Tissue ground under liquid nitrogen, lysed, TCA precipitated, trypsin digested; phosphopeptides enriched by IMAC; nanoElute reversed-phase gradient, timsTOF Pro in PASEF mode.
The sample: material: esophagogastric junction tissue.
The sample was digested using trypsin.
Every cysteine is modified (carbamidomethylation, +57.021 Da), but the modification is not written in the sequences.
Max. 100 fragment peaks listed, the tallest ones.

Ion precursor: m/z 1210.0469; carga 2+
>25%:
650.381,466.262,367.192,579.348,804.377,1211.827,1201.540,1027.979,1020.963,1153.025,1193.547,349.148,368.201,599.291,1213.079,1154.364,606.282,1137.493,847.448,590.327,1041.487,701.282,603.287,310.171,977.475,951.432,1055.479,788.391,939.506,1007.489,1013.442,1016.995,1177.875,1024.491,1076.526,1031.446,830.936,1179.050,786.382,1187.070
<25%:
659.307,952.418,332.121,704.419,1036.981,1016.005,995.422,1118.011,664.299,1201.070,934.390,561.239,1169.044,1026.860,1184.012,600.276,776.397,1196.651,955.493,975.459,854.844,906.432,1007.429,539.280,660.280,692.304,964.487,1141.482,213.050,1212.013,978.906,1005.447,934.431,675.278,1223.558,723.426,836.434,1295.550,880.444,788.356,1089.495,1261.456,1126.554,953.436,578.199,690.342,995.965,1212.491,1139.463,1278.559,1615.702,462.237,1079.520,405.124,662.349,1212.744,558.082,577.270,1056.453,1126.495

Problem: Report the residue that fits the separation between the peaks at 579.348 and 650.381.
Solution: Measured gap 71.033 versus residue mass 71.037: a match to alanine (A).

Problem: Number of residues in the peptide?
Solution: It has 22 residues.

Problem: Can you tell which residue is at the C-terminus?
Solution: Lysine, i.e. K.

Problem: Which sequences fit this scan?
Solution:
1) NAYIDNLM(+15.99)ADGTCQDAAIVGYK (prob. 99%)

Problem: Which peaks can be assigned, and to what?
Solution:
y2 310.171
b3-NH3 332.121
b3 349.148
y3 367.192
b4 462.237
y4 466.262
b5 577.270
y5 579.348
y6 650.381
b7-H2O 786.382
b7 804.377
y8 836.434
b8-NH3 934.390
b8 951.432
y9 964.487
b9-NH3 1005.447
b10 1137.493
y21²⁺ 1153.025
p-NH3²⁺ 1201.540
b12 1295.550
y15 1615.702

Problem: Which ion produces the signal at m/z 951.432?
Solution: Identity of m/z 951.432: b8 - the first 8 residues (NAYIDNLM), charge 1+.

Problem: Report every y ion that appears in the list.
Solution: y2, y3, y4, y5, y6, y8, y9, y15 and y21.